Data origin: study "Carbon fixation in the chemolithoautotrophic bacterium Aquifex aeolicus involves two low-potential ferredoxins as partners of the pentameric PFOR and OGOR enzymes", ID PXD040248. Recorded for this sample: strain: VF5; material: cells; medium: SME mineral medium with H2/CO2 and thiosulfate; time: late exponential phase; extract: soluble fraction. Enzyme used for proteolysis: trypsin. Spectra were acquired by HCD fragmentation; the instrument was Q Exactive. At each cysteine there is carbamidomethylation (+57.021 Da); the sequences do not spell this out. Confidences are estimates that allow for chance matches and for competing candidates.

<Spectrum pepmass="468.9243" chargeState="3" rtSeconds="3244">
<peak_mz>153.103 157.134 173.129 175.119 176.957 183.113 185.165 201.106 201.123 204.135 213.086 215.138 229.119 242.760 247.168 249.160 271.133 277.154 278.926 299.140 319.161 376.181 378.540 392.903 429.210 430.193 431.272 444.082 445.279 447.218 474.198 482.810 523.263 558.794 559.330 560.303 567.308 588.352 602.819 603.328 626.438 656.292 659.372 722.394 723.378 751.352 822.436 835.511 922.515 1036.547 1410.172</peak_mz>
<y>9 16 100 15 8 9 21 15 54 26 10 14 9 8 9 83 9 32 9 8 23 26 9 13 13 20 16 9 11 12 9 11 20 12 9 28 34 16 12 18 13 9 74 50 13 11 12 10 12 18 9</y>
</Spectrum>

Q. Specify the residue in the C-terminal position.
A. Arginine (R).

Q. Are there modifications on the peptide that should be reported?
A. No, nothing to report.

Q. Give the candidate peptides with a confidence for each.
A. {"SLAPNSIYQAGKR": 0.99}

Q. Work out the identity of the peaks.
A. 175.119 (y1), 431.272 (y4), 559.330 (y5), 722.394 (y6), 922.515 (y8), 1036.547 (y9), 567.308 (y10 2+), 378.540 (y10 3+), 602.819 (y11 2+), 659.372 (y12 2+), 201.123 (b2), 558.794 (y10-NH3 2+), 183.113 (b2-H2O), 173.129 (a2), 249.160 (internal IY-CO), 277.154 (internal IY)